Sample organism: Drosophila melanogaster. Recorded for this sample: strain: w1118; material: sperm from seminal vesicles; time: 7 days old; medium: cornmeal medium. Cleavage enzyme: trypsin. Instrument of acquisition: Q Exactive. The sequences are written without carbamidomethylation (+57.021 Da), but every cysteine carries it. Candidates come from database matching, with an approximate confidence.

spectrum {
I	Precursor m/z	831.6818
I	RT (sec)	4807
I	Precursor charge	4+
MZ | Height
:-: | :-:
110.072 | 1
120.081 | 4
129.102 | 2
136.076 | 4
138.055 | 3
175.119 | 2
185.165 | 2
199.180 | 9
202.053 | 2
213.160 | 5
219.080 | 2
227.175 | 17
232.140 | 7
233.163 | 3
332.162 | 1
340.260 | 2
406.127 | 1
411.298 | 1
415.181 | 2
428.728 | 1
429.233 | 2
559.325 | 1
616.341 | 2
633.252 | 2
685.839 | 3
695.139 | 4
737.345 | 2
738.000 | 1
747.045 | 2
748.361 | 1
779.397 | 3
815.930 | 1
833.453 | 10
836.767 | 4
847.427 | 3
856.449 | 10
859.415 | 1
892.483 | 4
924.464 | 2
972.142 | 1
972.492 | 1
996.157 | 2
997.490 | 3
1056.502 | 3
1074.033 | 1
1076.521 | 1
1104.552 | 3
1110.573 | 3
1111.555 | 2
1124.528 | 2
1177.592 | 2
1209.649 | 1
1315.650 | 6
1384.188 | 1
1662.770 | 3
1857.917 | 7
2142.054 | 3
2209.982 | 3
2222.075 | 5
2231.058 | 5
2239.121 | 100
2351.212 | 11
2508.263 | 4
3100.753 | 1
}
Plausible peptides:
- ILIAM(ox)EEGVIPGNLHYNKPNPDLYGLVDGR, 99%
Elemental formula: C149H235N39O45S
Theoretical neutral mass: 3322.7020 Da
Error: -1.2 ppm
Intensity explained: 68%
Bond coverage: 16 of 29
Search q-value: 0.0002
Neutral mass: 3322.698 Da
Stretches of unproven order: M5-E7, G8-V9, G12-L14, H15-K18, P19-N20, P21-D22, L26-D28
Fragment matches:
2239.121,y20+
227.175,b2+
199.180,a2+
1857.917,y16+
232.140,y2+
1315.650,y12+
2222.075,y20-NH3+
213.160,int. VI
836.767,y23+++
2508.263,y23+
136.076,immonium Y
892.483,y8+
779.397,y7+
1110.573,b20++
1104.552,y10+
2142.054,y19+
340.260,b3+
415.181,int. EEGV
185.165,int. VI-CO
747.045,y20+++
1111.555,y20-NH3++
175.119,y1+
219.080,int. AM(ox)
616.341,y6+
972.492,b9+
406.127,int. M(ox)EE
559.325,y5+
411.298,b4+
332.162,int. IAM(ox)
110.072,immonium H